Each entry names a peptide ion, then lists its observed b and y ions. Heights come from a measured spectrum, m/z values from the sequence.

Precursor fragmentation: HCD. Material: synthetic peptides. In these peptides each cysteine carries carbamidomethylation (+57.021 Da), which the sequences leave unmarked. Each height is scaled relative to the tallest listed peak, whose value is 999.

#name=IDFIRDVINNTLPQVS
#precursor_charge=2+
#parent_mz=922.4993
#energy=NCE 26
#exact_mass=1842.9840
peak Mass RA Ion
1 106.050 1 y1
2 205.118 9 y2
3 229.118 4 b2
4 333.177 15 y3
5 376.187 6 b3
6 430.230 999 y4
7 489.271 2 b4
8 543.314 43 y5
9 543.801 2 b9^2
10 600.822 10 b10^2
11 644.361 5 y6
12 645.372 12 b5
13 651.346 71 b11^2
14 707.888 21 b12^2
15 756.414 10 b13^2
16 758.404 6 y7
17 760.399 8 b6
18 820.444 26 b14^2
19 859.467 35 b7
20 869.978 78 b15^2
21 872.447 10 y8
22 972.551 73 b8
23 985.531 4 y9
24 1084.600 2 y10
25 1086.594 30 b9
26 1200.637 23 b10
27 1301.685 56 b11
28 1355.728 4 y12
29 1414.769 671 b12
30 1468.812 2 y13
31 1639.880 6 b14

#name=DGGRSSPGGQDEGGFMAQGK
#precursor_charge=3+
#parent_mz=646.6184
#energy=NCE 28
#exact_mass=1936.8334
peak Mass RA Ion
1 147.113 33 y1
2 173.056 14 b2
3 204.134 227 y2
4 280.625 10 b6^2
5 329.151 27 b7^2
6 332.193 157 y3
7 341.173 44 y6^2
8 357.662 41 b8^2
9 386.173 185 b9^2
10 386.178 185 b4
11 398.195 13 y8^2
12 403.230 286 y4
13 450.202 165 b10^2
14 473.210 53 b5
15 507.715 263 b11^2
16 520.229 9 y10^2
17 534.270 297 y5
18 560.242 663 b6
19 572.237 143 b12^2
20 600.747 83 b13^2
21 629.258 101 b14^2
22 641.280 53 y13^2
23 657.295 10 b7
24 681.339 160 y6
25 689.806 151 y14^2
26 702.792 56 b15^2
27 714.317 305 b8
28 738.360 280 y7
29 768.313 24 b16^2
30 771.338 346 b9
31 795.382 999 y8
32 803.831 31 b17^2
33 883.400 10 y18^2
34 899.397 301 b10
35 924.424 231 y9
36 1014.424 161 b11
37 1039.451 307 y10
38 1143.466 33 b12
39 1257.509 38 b14
40 1281.553 10 y13

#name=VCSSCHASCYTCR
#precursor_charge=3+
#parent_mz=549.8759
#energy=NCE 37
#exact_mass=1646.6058
peak Mass RA Ion
1 175.119 171 y1
2 260.106 143 b2
3 335.150 74 y2
4 436.197 157 y3
5 527.713 330 y8^2
6 599.261 176 y4
7 607.729 150 y9^2
8 651.245 141 y10^2
9 694.761 270 y11^2
10 759.291 229 y5
11 774.776 243 y12^2
12 802.297 20 b7
13 846.323 919 y6
14 917.360 999 y7
15 1054.419 378 y8
16 1214.450 96 y9
17 1301.482 62 y10

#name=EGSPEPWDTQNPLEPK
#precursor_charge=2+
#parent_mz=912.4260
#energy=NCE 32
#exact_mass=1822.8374
peak Mass RA Ion
1 147.113 98 y1
2 187.071 51 b2
3 244.166 999 y2
4 274.103 59 b3
5 371.156 22 b4
6 373.208 68 y3
7 500.199 141 b5
8 583.345 375 y5
9 662.830 549 y11^2
10 697.388 129 y6
11 775.878 93 y13^2
12 825.446 66 y7
13 926.494 257 y8
14 1041.521 344 y9
15 1227.600 126 y10
16 1324.653 811 y11
17 1453.696 21 y12
18 1550.749 58 y13

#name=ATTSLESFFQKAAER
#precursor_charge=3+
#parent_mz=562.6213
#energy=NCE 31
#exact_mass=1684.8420
peak Mass RA Ion
1 173.092 248 b2
2 175.119 135 y1
3 287.669 35 y5^2
4 304.162 36 y2
5 351.698 11 y6^2
6 375.199 86 y3
7 425.233 81 y7^2
8 446.236 225 y4
9 498.767 98 y8^2
10 542.283 424 y9^2
11 574.331 190 y5
12 606.804 624 y10^2
13 663.346 632 y11^2
14 702.389 149 y6
15 706.862 941 y12^2
16 757.386 999 y13^2
17 807.910 70 y14^2
18 849.458 201 y7
19 996.526 84 y8
20 1083.558 129 y9
21 1212.601 76 y10

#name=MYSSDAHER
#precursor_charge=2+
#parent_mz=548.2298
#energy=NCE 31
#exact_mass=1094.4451
peak Mass RA Ion
1 175.119 92 y1
2 295.111 173 b2
3 304.162 38 y2
4 314.146 13 y5^2
5 357.662 35 y6^2
6 382.143 55 b3
7 401.178 174 y7^2
8 441.220 62 y3
9 482.710 154 y8^2
10 512.258 194 y4
11 627.284 98 y5
12 714.317 225 y6
13 792.298 16 b7
14 801.349 999 y7
15 964.412 259 y8

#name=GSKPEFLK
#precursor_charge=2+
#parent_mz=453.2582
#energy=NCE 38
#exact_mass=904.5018
peak Mass RA Ion
1 145.061 93 b2
2 147.113 999 y1
3 260.197 217 y2
4 317.184 63 y5^2
5 381.231 47 y6^2
6 407.265 373 y3
7 499.251 87 b5
8 536.308 100 y4
9 633.361 820 y5
10 646.320 79 b6
11 761.456 51 y6

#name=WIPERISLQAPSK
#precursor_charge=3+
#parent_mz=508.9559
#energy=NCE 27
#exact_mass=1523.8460
peak Mass RA Ion
1 147.113 6 y1
2 234.145 2 y2
3 300.171 44 b2
4 331.198 32 y3
5 402.235 10 y4
6 500.301 9 y9^2
7 530.293 4 y5
8 564.822 6 y10^2
9 613.349 999 y11^2
10 643.377 2 y6
11 669.891 41 y12^2
12 730.409 4 y7
13 843.493 2 y8

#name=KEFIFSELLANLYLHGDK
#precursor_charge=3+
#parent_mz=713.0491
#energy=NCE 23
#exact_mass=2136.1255
peak Mass RA Ion
1 147.113 266 y1
2 258.145 180 b2
3 262.140 61 y2
4 319.161 321 y3
5 405.213 103 b3
6 441.224 103 b7^2
7 456.220 428 y4
8 480.251 353 y8^2
9 497.766 386 b8^2
10 515.769 358 y9^2
11 518.297 215 b4
12 554.308 404 b9^2
13 569.304 464 y5
14 572.311 344 y10^2
15 589.826 222 b10^2
16 646.848 355 b11^2
17 665.366 157 b5
18 693.375 352 y12^2
19 703.390 383 b12^2
20 732.367 999 y6
21 736.891 162 y13^2
22 810.425 472 y14^2
23 845.452 266 y7
24 866.967 254 y15^2
25 881.440 576 b7
26 909.993 208 b15^2
27 940.501 864 y16^2
28 959.495 791 y8
29 994.524 677 b8
30 996.017 282 b17^2
31 1005.023 991 y17^2
32 1030.532 748 y9
33 1107.609 282 b9
34 1143.616 202 y10
35 1178.646 202 b10
36 1292.688 139 b11